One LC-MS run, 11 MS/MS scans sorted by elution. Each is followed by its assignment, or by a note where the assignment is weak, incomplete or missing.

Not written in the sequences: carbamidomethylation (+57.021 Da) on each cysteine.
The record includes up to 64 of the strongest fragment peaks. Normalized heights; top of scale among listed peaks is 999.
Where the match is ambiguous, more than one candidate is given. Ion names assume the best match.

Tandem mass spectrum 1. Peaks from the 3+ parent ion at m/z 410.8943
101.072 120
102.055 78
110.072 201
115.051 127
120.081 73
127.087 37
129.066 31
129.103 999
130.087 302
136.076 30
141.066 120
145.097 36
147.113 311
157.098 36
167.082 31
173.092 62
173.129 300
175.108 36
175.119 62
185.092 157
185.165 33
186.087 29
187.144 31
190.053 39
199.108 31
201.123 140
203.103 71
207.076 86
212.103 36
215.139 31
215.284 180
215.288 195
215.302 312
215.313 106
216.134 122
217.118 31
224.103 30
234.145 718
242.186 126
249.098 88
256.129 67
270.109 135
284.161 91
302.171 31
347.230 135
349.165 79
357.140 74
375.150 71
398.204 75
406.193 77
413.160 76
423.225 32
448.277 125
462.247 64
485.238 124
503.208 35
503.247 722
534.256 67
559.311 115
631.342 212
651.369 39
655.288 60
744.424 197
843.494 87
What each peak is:
* 147.113 = y1 +K
* 234.145 = y2 +S
* 406.193 = y4 +GN(+0.98)
* 503.247 = y5 +P
* 631.342 = y6 +K
* 744.424 = y7 +L
* 843.494 = y8 +V
* 115.051 = b2 +GG
* 186.087 = b3 +A
* 129.103 = y1-H2O
* 130.087 = y1-NH3
* 216.134 = y2-H2O
* 217.118 = y2-NH3
* 485.238 = y5-H2O
* 270.109 = internal PGN(+0.98)
* 284.161 = internal TTV-H2O
* 302.171 = internal TTV
* 357.140 = internal PGN(+0.98)S
* 398.204 = internal KPGN(+0.98)
Possible peptides:
* GGATTVLKPGN(+0.98)SK (prob. 99%)
Mass error: -0.4 ppm
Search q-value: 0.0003
From protein: ETS-related transcription factor Elf-1 (ELF1, P32519)
Residues: 339-351
Measured neutral mass: 1229.661 Da
Residues the ladder does not order: G10-N11

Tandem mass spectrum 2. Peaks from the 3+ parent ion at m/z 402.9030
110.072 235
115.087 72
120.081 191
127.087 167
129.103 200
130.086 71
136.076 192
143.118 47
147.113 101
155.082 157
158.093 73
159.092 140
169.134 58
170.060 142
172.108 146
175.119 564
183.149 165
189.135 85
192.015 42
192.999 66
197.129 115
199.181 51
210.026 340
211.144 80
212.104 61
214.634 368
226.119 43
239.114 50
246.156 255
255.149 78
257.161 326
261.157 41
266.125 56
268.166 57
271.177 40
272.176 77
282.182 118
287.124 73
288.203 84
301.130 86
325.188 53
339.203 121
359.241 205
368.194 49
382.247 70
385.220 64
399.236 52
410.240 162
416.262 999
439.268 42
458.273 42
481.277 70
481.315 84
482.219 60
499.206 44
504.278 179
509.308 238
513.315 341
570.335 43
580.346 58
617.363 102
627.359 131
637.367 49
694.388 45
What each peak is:
* 189.135 = y1 +R(+14.02)
* 246.156 = y2 +G
* 359.241 = y3 +I
* 416.262 = y4 +G
* 513.315 = y5 +P
* 257.161 = y5²⁺
* 570.335 = y6 +G
* 627.359 = y7 +G
* 385.220 = y9²⁺ +AA
* 197.129 = b2 +VP
* 509.308 = b6
* 580.346 = b7 +A
* 637.367 = b8 +G
* 694.388 = b9 +G
* 172.108 = y1-NH3
* 399.236 = y4-NH3
* 169.134 = a2
* 481.315 = a6
* 212.104 = internal GGP
* 268.166 = internal PGI
* 282.182 = internal PLA
* 325.188 = internal GPGI
* 339.203 = internal PLAG
* 410.240 = internal PLAGA
* 481.277 = internal PLAGAA
Possible peptides:
* VPLAGAAGGPGIGR(+14.02) (prob. 90%)
Mass error: -0.7 ppm
From protein: Small nuclear ribonucleoprotein-associated proteins B and B' (SNRPB, P14678)
Residues: 95-108
Measured neutral mass: 1205.687 Da
Residues the ladder does not order: V1-P2, L3-G5

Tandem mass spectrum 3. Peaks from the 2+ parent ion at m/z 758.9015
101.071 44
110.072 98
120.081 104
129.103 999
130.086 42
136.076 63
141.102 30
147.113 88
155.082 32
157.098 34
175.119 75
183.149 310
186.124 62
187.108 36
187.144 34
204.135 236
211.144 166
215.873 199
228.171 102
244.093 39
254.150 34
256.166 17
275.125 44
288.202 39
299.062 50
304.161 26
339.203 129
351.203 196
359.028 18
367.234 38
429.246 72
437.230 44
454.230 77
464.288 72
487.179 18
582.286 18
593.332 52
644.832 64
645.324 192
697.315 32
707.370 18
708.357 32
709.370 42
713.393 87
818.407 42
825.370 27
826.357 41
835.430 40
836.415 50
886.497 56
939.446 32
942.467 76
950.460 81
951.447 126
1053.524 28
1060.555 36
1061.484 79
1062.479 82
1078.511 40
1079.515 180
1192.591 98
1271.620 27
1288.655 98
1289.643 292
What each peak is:
* 147.113 = y1 +K
* 204.135 = y2 +G
* 351.203 = y3 +F
* 464.288 = y4 +L
* 593.332 = y5 +E
* 708.357 = y6 +N(+0.98)
* 836.415 = y7 +Q
* 951.447 = y8 +D
* 1079.515 = y9 +Q
* 1192.591 = y10 +L
* 1289.643 = y11 +P
* 645.324 = y11²⁺
* 709.370 = y12²⁺ +K
* 228.171 = b2 +VK
* 1053.524 = b9
* 129.103 = y1-H2O
* 130.086 = y1-NH3
* 186.124 = y2-H2O
* 187.108 = y2-NH3
* 818.407 = y7-H2O
* 1061.484 = y9-H2O
* 1062.479 = y9-NH3
* 1271.620 = y11-H2O
* 211.144 = b2-NH3
* 454.230 = b8-NH3²⁺
* 244.093 = internal QD
* 339.203 = internal PLQ
* 487.179 = internal QDQN(+0.98)
* 582.286 = internal PLQDQ
* 697.315 = internal PLQDQN(+0.98)
* 101.071 = imm. Q
* 120.081 = imm. F
Possible peptides:
* VKPLQDQN(+0.98)ELFGK (prob. 80%)
* VKPLQDQ(+0.98)NELFGK (prob. 10%)
From protein: Splicing factor 3A subunit 3 (SF3A3, Q12874)
Residues: 200-212
Measured neutral mass: 1515.788 Da

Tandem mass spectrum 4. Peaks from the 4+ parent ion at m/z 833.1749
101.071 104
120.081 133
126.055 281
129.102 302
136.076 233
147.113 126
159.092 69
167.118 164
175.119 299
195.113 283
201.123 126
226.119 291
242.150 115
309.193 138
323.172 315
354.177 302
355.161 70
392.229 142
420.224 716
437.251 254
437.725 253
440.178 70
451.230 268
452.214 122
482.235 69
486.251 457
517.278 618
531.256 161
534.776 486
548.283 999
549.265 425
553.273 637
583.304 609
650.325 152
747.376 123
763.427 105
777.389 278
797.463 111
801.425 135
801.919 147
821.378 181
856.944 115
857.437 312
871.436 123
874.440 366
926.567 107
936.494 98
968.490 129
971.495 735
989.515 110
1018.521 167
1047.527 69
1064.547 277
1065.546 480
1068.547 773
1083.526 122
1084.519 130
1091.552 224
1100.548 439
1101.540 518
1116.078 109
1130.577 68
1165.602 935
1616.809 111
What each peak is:
* 175.119 = y1 +R
* 777.389 = y7
* 874.440 = y8 +P
* 437.725 = y8²⁺
* 971.495 = y9 +P
* 486.251 = y9²⁺
* 1068.547 = y10 +P
* 534.776 = y10²⁺
* 1165.602 = y11 +P
* 583.304 = y11²⁺
* 856.944 = y16²⁺
* 553.273 = b5
* 650.325 = b6 +P
* 747.376 = b7 +P
* 1100.548 = b10 +PQQ
* 1616.809 = b15
* 1083.526 = b10-NH3
* 167.118 = internal PP-CO
* 195.113 = internal PP
* 226.119 = internal PQ
* 323.172 = internal QPP
* 354.177 = internal PQQ
* 420.224 = internal QPPP
* 451.230 = internal QQPP
* 482.235 = internal PQQQ
* 517.278 = internal PPPPQ
* 548.283 = internal PPPQQ
* 101.071 = imm. Q
* 136.076 = imm. Y
Possible peptides:
* APQQQPPPQQPPPPQPPPQQPPPPPSYSPAR picked at isotope +1 (prob. 30%)
* APQQQPPPQQPPPPQPPPQ(+0.98)QPPPPPSYSPAR (prob. 25%)
* APQQQPPPQQPPPPQPPPQQ(+0.98)PPPPPSYSPAR (prob. 25%)
* APQQQPPPQQPPPPQ(+0.98)PPPQQPPPPPSYSPAR (prob. 5%)
From protein: Heterogeneous nuclear ribonucleoprotein U-like protein 1 (HNRNPUL1, Q9BUJ2)
Residues: 691-721
Measured neutral mass: 3328.670 Da (M+1 peak)

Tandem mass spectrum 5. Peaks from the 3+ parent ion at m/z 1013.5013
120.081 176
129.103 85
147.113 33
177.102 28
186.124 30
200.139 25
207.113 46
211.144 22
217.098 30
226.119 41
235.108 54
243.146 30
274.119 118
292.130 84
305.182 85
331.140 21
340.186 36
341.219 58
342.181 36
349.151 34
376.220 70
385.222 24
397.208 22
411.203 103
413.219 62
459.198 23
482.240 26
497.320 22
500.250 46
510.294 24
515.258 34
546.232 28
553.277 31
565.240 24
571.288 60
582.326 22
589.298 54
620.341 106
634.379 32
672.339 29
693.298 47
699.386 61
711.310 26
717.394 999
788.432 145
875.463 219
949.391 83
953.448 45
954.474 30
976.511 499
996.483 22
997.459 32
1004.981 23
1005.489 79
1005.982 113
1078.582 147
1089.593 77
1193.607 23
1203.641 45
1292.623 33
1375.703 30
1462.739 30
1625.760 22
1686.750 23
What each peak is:
* 147.113 = y1 +K
* 305.182 = y3 +SA
* 376.220 = y4 +A
* 620.341 = y6 +PF
* 717.394 = y7 +P
* 788.432 = y8 +A
* 875.463 = y9 +S
* 976.511 = y10 +T
* 1089.593 = y11 +I
* 1203.641 = y12 +N
* 235.108 = b2 +FS
* 292.130 = b3 +G
* 711.310 = b8
* 953.448 = b11 +GGK
* 1292.623 = b14 +PLE
* 1462.739 = b16 +GL
* 129.103 = y1-H2O
* 200.139 = y2-H2O
* 699.386 = y7-H2O
* 217.098 = b2-H2O
* 274.119 = b3-H2O
* 565.240 = b6-H2O
* 693.298 = b8-H2O
* 207.113 = a2
* 186.124 = internal GK
* 211.144 = internal PL
* 243.146 = internal GGK
* 340.186 = internal PLE
* 342.181 = internal PPF
* 349.151 = internal SGFG
* 397.208 = internal PLEG
* 413.219 = internal APPF
* 500.250 = internal PPFAS
* 510.294 = internal PLEGL
* 571.288 = internal PPFASA
* 120.081 = imm. F
Possible peptides:
* FSGFGSGAGGKPLEGLSNGN(+0.98)NITSAPPFASAK (prob. 45%)
* FSGFGSGAGGKPLEGLSN(+0.98)GNNITSAPPFASAK (prob. 45%)
From protein: Nuclear pore complex protein Nup50 (NUP50, Q9UKX7)
Residues: 73-104
Measured neutral mass: 3037.482 Da

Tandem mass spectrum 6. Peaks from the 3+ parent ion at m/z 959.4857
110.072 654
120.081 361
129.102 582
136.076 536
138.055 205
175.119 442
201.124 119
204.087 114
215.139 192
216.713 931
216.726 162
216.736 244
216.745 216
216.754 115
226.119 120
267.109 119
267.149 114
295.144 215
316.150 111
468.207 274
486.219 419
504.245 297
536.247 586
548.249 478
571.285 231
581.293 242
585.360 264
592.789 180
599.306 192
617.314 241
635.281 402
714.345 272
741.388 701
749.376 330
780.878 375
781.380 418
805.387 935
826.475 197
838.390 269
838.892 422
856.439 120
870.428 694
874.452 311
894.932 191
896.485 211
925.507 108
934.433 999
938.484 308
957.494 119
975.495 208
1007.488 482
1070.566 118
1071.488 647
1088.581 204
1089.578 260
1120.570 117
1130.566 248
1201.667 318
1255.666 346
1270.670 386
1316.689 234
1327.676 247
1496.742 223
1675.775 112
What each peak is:
* 175.119 = y1 +R
* 548.249 = y4 +PM(+15.99)E
* 635.281 = y5 +S
* 805.387 = y7 +GL
* 934.433 = y8 +E
* 1071.488 = y9 +H
* 536.247 = y9²⁺
* 592.789 = y10²⁺ +L
* 780.878 = y14²⁺
* 1675.775 = y15 +N(+0.98)
* 838.390 = y15²⁺
* 894.932 = y16²⁺ +L
* 1130.566 = y20²⁺
* 201.124 = b2 +LS
* 316.150 = b3 +D
* 617.314 = b6 +STL
* 874.452 = b8 +KE
* 975.495 = b9 +T
* 1088.581 = b10 +L
* 1201.667 = b11 +L
* 1316.689 = b12 +N(+0.98)
* 571.285 = y5-CH4SO
* 741.388 = y7-CH4SO
* 870.428 = y8-CH4SO
* 1007.488 = y9-CH4SO
* 504.245 = y9-CH4SO²⁺
* 1120.570 = y10-CH4SO
* 1496.742 = y14-CH4SO
* 486.219 = b5-H2O
* 599.306 = b6-H2O
* 856.439 = b8-H2O
* 957.494 = b9-H2O
* 1070.566 = b10-H2O
* 215.139 = internal TL
* 267.109 = internal HE
* 110.072 = imm. H
* 136.076 = imm. Y
* 781.380 = y14²⁺+i
* 838.892 = y15²⁺+i
* 1089.578 = b10+i
Possible peptides:
* LSDSTLKETLLN(+0.98)GVGYLHEGLSPM(+15.99)ER (prob. 95%)
Mass error: +2.8 ppm
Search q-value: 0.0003
From protein: U5 small nuclear ribonucleoprotein 200 kDa helicase (SNRNP200, O75643)
Residues: 1604-1629
Measured neutral mass: 2875.435 Da
Residues the ladder does not order: L1-S2, S4-L6, K7-E8, G13-Y16, G20-L21, P23-E25

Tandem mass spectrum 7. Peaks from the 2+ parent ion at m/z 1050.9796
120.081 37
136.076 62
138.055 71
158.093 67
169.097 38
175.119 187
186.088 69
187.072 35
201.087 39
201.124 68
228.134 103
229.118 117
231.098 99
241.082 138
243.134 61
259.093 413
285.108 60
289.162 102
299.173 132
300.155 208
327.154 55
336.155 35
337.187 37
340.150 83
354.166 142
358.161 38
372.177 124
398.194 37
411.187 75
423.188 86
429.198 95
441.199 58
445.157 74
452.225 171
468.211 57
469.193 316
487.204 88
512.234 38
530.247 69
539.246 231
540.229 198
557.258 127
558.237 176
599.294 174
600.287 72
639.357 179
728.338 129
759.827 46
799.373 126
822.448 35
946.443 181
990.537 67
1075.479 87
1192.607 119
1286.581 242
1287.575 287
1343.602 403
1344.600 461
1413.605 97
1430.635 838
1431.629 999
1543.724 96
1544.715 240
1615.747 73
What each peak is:
* 175.119 = y1 +R
* 289.162 = y2 +N
* 452.225 = y3 +Y
* 599.294 = y4 +F
* 728.338 = y5 +E
* 799.373 = y6 +A
* 946.443 = y7 +F
* 1075.479 = y8 +E
* 1287.575 = y10 +PN(+0.98)
* 1344.600 = y11 +G
* 1431.629 = y12 +S
* 1544.715 = y13 +I
* 1615.747 = y14 +A
* 259.093 = b2 +EE
* 372.177 = b3 +L
* 557.258 = b5 +NA
* 158.093 = y1-NH3
* 1413.605 = y12-H2O
* 241.082 = b2-H2O
* 354.166 = b3-H2O
* 468.211 = b4-H2O
* 469.193 = b4-NH3
* 539.246 = b5-H2O
* 540.229 = b5-NH3
* 231.098 = a2
* 186.088 = internal NA
* 201.087 = internal AE
* 201.124 = internal IS
* 228.134 = internal LN
* 243.134 = internal EL
* 299.173 = internal LNA
* 120.081 = imm. F
* 136.076 = imm. Y
Possible peptides:
* EELNAISGPN(+0.98)EFAEFYNR (prob. 60%)
* EELN(+0.98)AISGPNEFAEFYNR (prob. 10%)
Measured neutral mass: 2099.945 Da

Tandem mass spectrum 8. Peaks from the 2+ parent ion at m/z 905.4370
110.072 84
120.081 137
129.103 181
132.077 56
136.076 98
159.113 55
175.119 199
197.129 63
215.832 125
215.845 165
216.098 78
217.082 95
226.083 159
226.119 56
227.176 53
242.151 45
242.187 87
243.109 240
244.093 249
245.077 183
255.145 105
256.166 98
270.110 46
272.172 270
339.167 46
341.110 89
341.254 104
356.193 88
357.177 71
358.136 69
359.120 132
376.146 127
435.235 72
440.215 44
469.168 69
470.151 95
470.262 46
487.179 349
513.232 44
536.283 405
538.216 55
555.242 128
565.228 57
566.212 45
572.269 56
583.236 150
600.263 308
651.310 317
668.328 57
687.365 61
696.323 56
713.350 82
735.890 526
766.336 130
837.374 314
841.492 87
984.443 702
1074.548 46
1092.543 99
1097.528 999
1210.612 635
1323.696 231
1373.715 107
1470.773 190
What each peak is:
* 175.119 = y1 +R
* 272.172 = y2 +P
* 435.235 = y3 +Y
* 536.283 = y4 +T
* 651.310 = y5 +D
* 766.336 = y6 +D
* 837.374 = y7 +A
* 984.443 = y8 +F
* 1097.528 = y9 +I
* 1210.612 = y10 +I
* 1323.696 = y11 +L
* 244.093 = b2 +NE
* 359.120 = b3 +N(+0.98)
* 487.179 = b4 +Q
* 600.263 = b5 +L
* 713.350 = b6 +I
* 255.145 = y2-NH3
* 226.083 = b2-H2O
* 341.110 = b3-H2O
* 469.168 = b4-H2O
* 470.151 = b4-NH3
* 583.236 = b5-NH3
* 696.323 = b6-NH3
* 216.098 = a2
* 572.269 = a5
* 217.082 = internal DT
* 227.176 = internal LI
* 242.151 = internal QL
* 245.077 = internal EN(+0.98)
* 357.177 = internal N(+0.98)QL
* 470.262 = internal N(+0.98)QLI
* 120.081 = imm. F
* 136.076 = imm. Y
Possible peptides:
* NEN(+0.98)QLIIFADDTYPR (prob. 75%)
* N(+0.98)ENQLIIFADDTYPR (prob. 15%)
* NENQ(+0.98)LIIFADDTYPR (prob. 10%)
Measured neutral mass: 1808.859 Da

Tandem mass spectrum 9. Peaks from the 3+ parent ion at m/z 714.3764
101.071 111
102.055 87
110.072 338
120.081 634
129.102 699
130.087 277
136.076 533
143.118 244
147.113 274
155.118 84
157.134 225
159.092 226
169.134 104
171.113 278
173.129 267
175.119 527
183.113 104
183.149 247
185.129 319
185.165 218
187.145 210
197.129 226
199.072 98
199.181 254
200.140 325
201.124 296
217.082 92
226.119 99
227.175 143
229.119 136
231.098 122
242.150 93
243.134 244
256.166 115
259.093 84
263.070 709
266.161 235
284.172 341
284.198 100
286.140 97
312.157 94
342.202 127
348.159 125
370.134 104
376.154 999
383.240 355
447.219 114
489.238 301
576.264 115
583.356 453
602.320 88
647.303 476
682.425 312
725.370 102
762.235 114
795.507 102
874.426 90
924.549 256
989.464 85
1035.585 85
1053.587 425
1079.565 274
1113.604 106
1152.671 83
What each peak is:
* 147.113 = y1 +K
* 284.172 = y2 +H
* 383.240 = y3 +V
* 583.356 = y5 +TV
* 682.425 = y6 +V
* 795.507 = y7 +L
* 924.549 = y8 +E
* 1053.587 = y9 +E
* 1152.671 = y10 +V
* 263.070 = b2 +M(+15.99)D
* 376.154 = b3 +I
* 489.238 = b4 +L
* 602.320 = b5 +L
* 989.464 = b9
* 129.102 = y1-H2O
* 130.087 = y1-NH3
* 266.161 = y2-H2O
* 1035.585 = y9-H2O
* 199.072 = b2-CH4SO
* 312.157 = b3-CH4SO
* 348.159 = a3
* 286.140 = internal LN(+0.98)G
* 342.202 = internal DIL
* 102.055 = imm. E
* 110.072 = imm. H
Possible peptides:
* M(+15.99)DILLN(+0.98)GNTVEELVTVVHK (prob. 75%)
* M(+15.99)DILLNGN(+0.98)TVEELVTVVHK (prob. 15%)
From protein: Translation factor GUF1, mitochondrial (GUF1, Q8N442)
Residues: 554-572
Measured neutral mass: 2140.107 Da

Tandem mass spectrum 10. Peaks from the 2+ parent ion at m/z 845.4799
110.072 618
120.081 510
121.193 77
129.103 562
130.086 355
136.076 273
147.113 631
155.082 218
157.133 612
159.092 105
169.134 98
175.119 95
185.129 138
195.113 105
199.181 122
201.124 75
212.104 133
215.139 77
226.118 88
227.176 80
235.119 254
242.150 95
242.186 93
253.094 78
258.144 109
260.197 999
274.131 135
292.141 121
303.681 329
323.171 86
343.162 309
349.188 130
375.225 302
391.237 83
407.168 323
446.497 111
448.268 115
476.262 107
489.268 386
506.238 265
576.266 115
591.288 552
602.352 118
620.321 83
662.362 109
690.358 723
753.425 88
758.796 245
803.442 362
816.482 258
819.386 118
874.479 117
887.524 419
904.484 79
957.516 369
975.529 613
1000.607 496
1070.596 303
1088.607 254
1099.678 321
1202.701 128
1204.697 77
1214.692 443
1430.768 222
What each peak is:
* 147.113 = y1 +K
* 260.197 = y2 +L
* 375.225 = y3 +N(+0.98)
* 489.268 = y4 +N
* 602.352 = y5 +L
* 816.482 = y7 +TL
* 887.524 = y8 +A
* 1000.607 = y9 +L
* 1099.678 = y10 +V
* 1214.692 = y11 +D
* 753.425 = y14²⁺ +GPH
* 185.129 = b2 +AI
* 242.150 = b3 +G
* 476.262 = b5 +PH
* 591.288 = b6 +D
* 690.358 = b7 +V
* 803.442 = b8 +L
* 874.479 = b9 +A
* 975.529 = b10 +T
* 1088.607 = b11 +L
* 1430.768 = b14 +LNN(+0.98)
* 129.103 = y1-H2O
* 130.086 = y1-NH3
* 242.186 = y2-H2O
* 957.516 = b10-H2O
* 1070.596 = b11-H2O
* 157.133 = a2
* 448.268 = a5
* 662.362 = a7
* 155.082 = internal GP
* 199.181 = internal LL-CO
* 215.139 = internal TL
* 227.176 = internal LL
* 235.119 = internal PH
* 253.094 = internal HD
* 292.141 = internal GPH
* 343.162 = internal LNN(+0.98)
* 407.168 = internal GPHD
* 110.072 = imm. H
Possible peptides:
* AIGPHDVLATLLNN(+0.98)LK (prob. 99%)
Mass error: -0.5 ppm
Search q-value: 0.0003
Measured neutral mass: 1688.945 Da
Residues the ladder does not order: A1-I2, P4-H5

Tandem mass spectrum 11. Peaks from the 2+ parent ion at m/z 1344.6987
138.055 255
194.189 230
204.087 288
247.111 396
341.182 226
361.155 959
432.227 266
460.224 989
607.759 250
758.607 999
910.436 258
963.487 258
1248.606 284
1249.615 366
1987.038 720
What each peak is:
* 963.487 = y9
* 1248.606 = y12 +GDL
* 247.111 = b2 +M(+15.99)V
* 361.155 = b3 +N
* 460.224 = b4 +V
* 432.227 = a4
* 1249.615 = y12+i
Possible peptides:
* M(+15.99)VNVLEPDITVIVGDLSDSEASVLR picked at isotope +1 (prob. 60%)
Measured neutral mass: 2687.383 Da (M+1 peak)

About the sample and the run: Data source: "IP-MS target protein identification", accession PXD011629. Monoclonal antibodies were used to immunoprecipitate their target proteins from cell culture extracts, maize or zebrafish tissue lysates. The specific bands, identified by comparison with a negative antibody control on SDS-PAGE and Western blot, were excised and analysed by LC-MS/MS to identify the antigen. Proteins were proteolysed with trypsin. MS2 fragmentation method: HCD.